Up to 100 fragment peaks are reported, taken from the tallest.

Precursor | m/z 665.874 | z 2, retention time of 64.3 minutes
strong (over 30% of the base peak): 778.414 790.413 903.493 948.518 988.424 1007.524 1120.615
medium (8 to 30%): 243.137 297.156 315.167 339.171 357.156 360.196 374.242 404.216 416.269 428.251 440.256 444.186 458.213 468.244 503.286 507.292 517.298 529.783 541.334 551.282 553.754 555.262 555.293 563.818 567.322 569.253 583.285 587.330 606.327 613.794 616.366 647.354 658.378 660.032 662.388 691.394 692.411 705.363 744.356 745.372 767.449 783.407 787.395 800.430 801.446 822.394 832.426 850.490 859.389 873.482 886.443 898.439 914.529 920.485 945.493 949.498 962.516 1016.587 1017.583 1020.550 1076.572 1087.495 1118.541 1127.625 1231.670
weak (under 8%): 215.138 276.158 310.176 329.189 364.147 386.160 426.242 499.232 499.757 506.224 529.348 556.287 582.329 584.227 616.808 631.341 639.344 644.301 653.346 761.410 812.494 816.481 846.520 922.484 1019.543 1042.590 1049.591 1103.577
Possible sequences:
1. VSQLLC(pam)LENIK (0.99)
Modifications: propionamide on C6 | Formula: C58H103N15O18S | Backbone bonds with an ion: 7 of 10 | From protein: ADP-ribosylation factor-like protein 6 (ARL6, Q9H0F7) | Neutral mass: 1329.733 Da
Fragment matches: {"y3": 374.24, "y4": 503.29, "y5": 616.37, "y6": 790.41, "y7": 903.49, "y8": 1016.59, "y10": 1231.67, "b3": 315.17, "b4": 428.25, "b5": 541.33, "y9-NH3": 1127.63, "y9-H2O++": 563.82, "b3-H2O": 297.16}

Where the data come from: The sample material stems from Homo sapiens. Experimental condition: material: cerebral cortex; clinical group: Alzheimer disease; extract: sarkosyl-insoluble fraction. enzyme=trypsin. The instrument was timsTOF Pro.